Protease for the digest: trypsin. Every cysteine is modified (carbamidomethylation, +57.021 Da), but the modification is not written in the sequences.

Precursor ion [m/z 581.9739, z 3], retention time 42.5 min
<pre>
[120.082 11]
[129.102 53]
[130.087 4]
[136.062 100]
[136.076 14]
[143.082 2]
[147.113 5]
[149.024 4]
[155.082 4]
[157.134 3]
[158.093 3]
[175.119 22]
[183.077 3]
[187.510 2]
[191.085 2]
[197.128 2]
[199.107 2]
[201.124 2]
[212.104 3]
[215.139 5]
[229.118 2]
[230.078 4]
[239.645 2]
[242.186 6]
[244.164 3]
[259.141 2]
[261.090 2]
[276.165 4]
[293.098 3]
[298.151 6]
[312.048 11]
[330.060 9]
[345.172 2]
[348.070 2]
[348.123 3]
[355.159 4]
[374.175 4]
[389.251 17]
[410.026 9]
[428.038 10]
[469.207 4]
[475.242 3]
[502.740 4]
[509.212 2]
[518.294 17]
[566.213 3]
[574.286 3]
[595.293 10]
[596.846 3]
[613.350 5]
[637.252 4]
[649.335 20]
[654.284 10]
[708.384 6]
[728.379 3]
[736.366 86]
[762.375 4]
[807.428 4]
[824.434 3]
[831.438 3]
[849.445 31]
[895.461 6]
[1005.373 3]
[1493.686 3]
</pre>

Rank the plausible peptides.
KIPEQNNALSMELTR
How sure: 99%

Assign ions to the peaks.
ion	m/z
y1-NH3	158.093
y1	175.119
b2	242.186
y2-NH3	259.141
y2	276.165
internal-SME	348.123
internal-PEQ	355.159
internal-MEL	374.175
y3	389.251
internal-PEQN	469.207
y4	518.294
y5	649.335
internal-PEQNNA	654.284
y6	736.366
b7	824.434
y7-H2O	831.438
y7	849.445
b8	895.461

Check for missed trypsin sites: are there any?
1, C-terminal to K1.

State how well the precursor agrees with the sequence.
Expected m/z 581.9734; deviation +0.8 ppm.

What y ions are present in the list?
y1, y2, y3, y4, y5, y6 and y7.